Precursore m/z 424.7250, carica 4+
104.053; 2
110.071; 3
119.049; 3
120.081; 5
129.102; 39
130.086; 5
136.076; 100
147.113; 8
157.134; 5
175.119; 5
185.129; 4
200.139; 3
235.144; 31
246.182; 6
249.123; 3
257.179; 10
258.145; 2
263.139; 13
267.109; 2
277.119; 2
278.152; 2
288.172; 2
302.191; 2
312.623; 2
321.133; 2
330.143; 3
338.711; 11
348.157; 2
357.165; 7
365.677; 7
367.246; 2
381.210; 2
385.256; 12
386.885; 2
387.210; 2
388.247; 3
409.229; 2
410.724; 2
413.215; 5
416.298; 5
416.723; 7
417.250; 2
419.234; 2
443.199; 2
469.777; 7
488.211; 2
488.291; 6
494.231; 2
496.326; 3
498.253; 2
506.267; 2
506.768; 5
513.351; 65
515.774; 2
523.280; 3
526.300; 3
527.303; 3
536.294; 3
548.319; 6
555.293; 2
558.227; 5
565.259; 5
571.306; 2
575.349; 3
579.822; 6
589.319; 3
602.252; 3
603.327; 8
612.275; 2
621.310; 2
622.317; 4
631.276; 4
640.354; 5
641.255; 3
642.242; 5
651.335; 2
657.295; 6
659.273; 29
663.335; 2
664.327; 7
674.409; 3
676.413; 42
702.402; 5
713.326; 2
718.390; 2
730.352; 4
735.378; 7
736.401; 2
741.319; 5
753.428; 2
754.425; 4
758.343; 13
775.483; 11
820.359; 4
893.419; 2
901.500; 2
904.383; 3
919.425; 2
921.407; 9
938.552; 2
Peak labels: y1 (147.11), y3 (416.30), y4 (513.35), y4++ (257.18), y5 (676.41), y5++ (338.71), y6 (775.48), y6++ (388.25), y7 (938.55), y7++ (469.78), b4 (488.21), b5 (602.25), b6 (659.27), b6++ (330.14), b7 (758.34), b8 (921.41), y1-H2O (129.10), y1-NH3 (130.09), y3-NH3++ (200.14), y4-NH3 (496.33), b6-NH3 (642.24), b6-H2O++ (321.13), b7-NH3 (741.32), b8-NH3 (904.38), a6 (631.28), a7 (730.35), int. VY-CO (235.14), int. VY (263.14), int. PLR (367.25), int. RDNG (443.20), immonium Y (136.08)
Top candidate: TDRDNGVYVYPLRK (0.99)
Modifications: none
Calculated monoisotopic mass: 1694.8740 Da
Precursor mass error: -1.8 ppm
Matched intensity: 64%
Stretches of unproven order: T1-D4, L12-R13

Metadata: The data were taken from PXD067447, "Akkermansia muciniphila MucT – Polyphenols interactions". Material from Akkermansia muciniphila ATCC BAA-835 was analysed. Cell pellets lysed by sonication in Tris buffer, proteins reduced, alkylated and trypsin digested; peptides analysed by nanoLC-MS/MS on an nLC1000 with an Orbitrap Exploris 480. The sample: strain: MucT (ATCC BAA-835); material: cells; medium: basal medium; treatment: vehicle control; time: 21 h. Proteolysis: trypsin. The spectra come from Orbitrap Exploris 480, and fragmentation was by HCD.